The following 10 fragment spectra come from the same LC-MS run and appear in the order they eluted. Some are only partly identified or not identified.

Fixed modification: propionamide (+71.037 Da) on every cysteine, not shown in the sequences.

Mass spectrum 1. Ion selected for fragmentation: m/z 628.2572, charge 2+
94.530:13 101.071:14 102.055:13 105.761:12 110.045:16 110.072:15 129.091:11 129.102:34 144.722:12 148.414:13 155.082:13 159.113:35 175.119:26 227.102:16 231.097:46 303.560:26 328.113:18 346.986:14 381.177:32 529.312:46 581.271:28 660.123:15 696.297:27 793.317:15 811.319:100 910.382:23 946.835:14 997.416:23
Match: EESVDDTW(+31.99)SR [0.85]; alternatively another sequence or form [0.15]
Modifications: dioxidation on W8
Elemental formula: C50H74N14O24
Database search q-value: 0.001
Stretches of unproven order: T7-S9
Assigned peaks: {"102.055": "a1", "175.119": "y1", "231.097": "a2", "328.113": "b3-H2O", "581.271": "y4", "696.297": "y5", "793.317": "y6-H2O", "811.319": "y6", "910.382": "y7", "997.416": "y8"}

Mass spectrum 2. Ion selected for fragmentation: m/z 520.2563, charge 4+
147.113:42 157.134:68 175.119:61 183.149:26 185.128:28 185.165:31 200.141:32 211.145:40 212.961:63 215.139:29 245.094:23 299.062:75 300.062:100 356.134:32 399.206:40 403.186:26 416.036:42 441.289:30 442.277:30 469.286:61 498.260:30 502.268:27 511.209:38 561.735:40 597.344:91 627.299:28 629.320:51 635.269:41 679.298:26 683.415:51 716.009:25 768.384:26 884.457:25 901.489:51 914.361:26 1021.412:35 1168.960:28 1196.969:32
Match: RGIAAQPLFTGYCEHEGR as its M+2 isotope [0.90]
Modifications: only the fixed ones
Elemental formula: C90H138N28O27S
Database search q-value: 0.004
Stretches of unproven order: R1-A5, P7-L8, G11-G17
Assigned peaks: {"175.119": "y1", "441.289": "a5", "469.286": "b5", "511.209": "y8++", "561.735": "y9++", "597.344": "b6", "635.269": "y10++", "1021.412": "y8"}

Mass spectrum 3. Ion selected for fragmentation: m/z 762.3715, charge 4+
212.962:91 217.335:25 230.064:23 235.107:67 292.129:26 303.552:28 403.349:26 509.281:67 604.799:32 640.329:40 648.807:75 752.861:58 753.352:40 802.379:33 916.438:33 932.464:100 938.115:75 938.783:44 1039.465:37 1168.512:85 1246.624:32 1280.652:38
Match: AYGSYEELAKDPDVEVAYIGTQHPQHK as its M+1 isotope [0.60]; alternatively another sequence or form [0.40]
Assigned peaks: {"235.107": "b2", "292.129": "b3", "509.281": "y4", "640.329": "y11++", "932.464": "y8"}

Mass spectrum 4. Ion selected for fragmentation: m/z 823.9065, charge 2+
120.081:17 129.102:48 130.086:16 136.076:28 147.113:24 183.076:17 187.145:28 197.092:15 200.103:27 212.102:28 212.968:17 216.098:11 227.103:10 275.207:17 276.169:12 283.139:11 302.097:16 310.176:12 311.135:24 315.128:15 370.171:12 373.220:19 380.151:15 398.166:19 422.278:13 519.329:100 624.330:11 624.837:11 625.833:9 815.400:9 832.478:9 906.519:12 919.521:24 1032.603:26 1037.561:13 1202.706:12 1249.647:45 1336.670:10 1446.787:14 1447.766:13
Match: (+27.99)-APNSPDMLEIEFKK [0.85]; alternatively another sequence or form [0.15]
Modifications: formylation on the N-terminus
Elemental formula: C73H115N17O24S
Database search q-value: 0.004
Stretches of unproven order: A1-P2, P5-D6, L8-E11
Assigned peaks: {"120.081": "imm(F)", "129.102": "y1-H2O", "130.086": "y1-NH3", "147.113": "y1", "197.092": "b2", "275.207": "y2", "283.139": "a3", "311.135": "b3", "370.171": "a4", "380.151": "b4-H2O", "398.166": "b4", "422.278": "y3", "815.400": "precursor-NH3++", "906.519": "y7", "1037.561": "y8", "1249.647": "y10", "1336.670": "y11"}

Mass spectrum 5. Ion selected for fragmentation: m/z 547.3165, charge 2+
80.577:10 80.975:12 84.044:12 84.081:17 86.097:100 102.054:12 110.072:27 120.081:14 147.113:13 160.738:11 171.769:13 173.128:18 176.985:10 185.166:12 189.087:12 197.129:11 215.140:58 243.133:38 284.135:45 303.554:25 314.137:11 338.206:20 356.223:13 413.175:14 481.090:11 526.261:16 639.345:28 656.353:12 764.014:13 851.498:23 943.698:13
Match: EILVLLEHQ [0.99]
Modifications: none
Elemental formula: C50H84N12O15
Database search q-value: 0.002
Stretches of unproven order: E1-I2, L3-V4, H8-Q9
Assigned peaks: {"84.044": "imm(E-H2O)", "86.097": "imm(L/I)", "102.054": "a1", "110.072": "imm(H)", "215.140": "a2", "243.133": "b2", "284.135": "y2", "338.206": "b3-H2O", "413.175": "y3", "526.261": "y4", "639.345": "y5", "851.498": "y7"}

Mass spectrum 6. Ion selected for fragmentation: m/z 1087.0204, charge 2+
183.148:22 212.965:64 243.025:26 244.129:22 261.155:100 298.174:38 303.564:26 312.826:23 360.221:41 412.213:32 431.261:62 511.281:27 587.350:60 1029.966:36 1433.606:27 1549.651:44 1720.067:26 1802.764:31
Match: IFCAFCVYM(+15.99)CVFRVNK as its M+1 isotope [0.25]; alternatively another sequence or form [0.75]
Assigned peaks: {"244.129": "y2-NH3", "261.155": "b2", "360.221": "y3", "1029.966": "y15++"}

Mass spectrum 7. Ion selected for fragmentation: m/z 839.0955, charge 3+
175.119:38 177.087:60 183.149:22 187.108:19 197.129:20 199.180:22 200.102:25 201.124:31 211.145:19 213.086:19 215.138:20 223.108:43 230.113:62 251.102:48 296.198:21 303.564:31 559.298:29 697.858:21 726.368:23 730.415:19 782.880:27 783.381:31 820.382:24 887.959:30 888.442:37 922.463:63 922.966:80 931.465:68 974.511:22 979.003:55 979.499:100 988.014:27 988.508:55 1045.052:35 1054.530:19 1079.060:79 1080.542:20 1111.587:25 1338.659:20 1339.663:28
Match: AQEFVHQFLTHPEPLSLLSYSA as its M+1 isotope [0.85]; alternatively another sequence or form [0.15]
Modifications: none
Elemental formula: C117H172N28O34
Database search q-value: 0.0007
Stretches of unproven order: A1-Q2, E3-H11, P12-E13, P14-L15, L18-Y20, S21-A22
Assigned peaks: {"177.087": "y2", "183.149": "int. PL-CO", "197.129": "int. LT-H2O", "200.102": "b2", "201.124": "int. LS", "211.145": "int. PL", "215.138": "int. LT", "223.108": "int. SY-CO", "251.102": "int. SY", "782.880": "b13++", "783.381": "b13++ isotope", "887.959": "b15++", "922.463": "b16-H2O++", "922.966": "b16-NH3++", "931.465": "b16++", "979.003": "b17-H2O++", "979.499": "b17-NH3++", "988.014": "b17++", "988.508": "b17++ isotope", "1079.060": "b19-H2O++", "1338.659": "b11", "1339.663": "b11 isotope"}

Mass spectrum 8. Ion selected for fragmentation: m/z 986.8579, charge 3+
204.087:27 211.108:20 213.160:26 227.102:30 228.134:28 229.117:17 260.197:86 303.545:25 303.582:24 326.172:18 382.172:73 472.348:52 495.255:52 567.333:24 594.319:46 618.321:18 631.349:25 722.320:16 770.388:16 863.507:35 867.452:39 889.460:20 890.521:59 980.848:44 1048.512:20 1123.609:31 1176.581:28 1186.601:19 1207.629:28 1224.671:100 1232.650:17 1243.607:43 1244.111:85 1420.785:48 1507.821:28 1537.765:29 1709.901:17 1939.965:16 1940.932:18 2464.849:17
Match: unassigned

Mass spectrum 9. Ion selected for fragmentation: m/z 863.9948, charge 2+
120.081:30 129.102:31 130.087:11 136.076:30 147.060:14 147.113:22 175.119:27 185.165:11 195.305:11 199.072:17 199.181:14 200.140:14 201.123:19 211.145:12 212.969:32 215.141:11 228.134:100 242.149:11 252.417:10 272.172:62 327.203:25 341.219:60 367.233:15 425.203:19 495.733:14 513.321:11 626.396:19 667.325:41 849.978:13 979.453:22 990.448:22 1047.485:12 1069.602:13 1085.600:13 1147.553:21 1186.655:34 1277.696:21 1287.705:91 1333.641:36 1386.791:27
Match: LNLVTTW(+31.99)LQLQIPR [0.85]; alternatively another sequence or form [0.15]
Modifications: dioxidation on W7
Elemental formula: C79H131N21O22
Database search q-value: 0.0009
Stretches of unproven order: L1-N2, W7-Q9, Q11-I12
Assigned peaks: {"175.119": "y1", "200.140": "a2", "201.123": "int. VT", "211.145": "int. IP", "228.134": "b2", "242.149": "int. LQ", "272.172": "y2", "327.203": "int. NLV", "341.219": "b3", "513.321": "y4", "626.396": "y5", "1085.600": "y8", "1186.655": "y9", "1287.705": "y10", "1386.791": "y11"}

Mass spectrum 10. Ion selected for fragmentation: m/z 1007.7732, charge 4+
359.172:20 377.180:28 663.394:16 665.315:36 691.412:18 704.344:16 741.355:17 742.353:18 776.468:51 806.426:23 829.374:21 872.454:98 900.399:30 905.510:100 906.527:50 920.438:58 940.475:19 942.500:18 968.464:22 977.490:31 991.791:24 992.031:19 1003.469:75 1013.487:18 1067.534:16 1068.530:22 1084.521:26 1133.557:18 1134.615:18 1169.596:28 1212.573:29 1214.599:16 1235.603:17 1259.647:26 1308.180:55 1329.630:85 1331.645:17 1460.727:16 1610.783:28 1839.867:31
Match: VDPGLGGPLVPDLETPSLDVFPTVPAIPTQPSDCNAAVR as its M+2 isotope [0.60]; alternatively another sequence or form [0.40]
Assigned peaks: {"665.315": "y12++", "704.344": "y6", "806.426": "b9", "905.510": "b10", "1003.469": "y9", "1068.530": "y20-H2O++", "1329.630": "y12", "1610.783": "y15"}

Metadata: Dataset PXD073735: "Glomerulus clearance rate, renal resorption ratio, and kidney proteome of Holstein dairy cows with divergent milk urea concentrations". Sampled organism(s): Bos taurus. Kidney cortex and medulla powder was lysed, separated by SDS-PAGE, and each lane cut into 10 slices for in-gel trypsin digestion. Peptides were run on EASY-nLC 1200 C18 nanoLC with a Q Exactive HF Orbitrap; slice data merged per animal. The sample was digested using trypsin. Measurements were performed with Q Exactive HF as the instrument.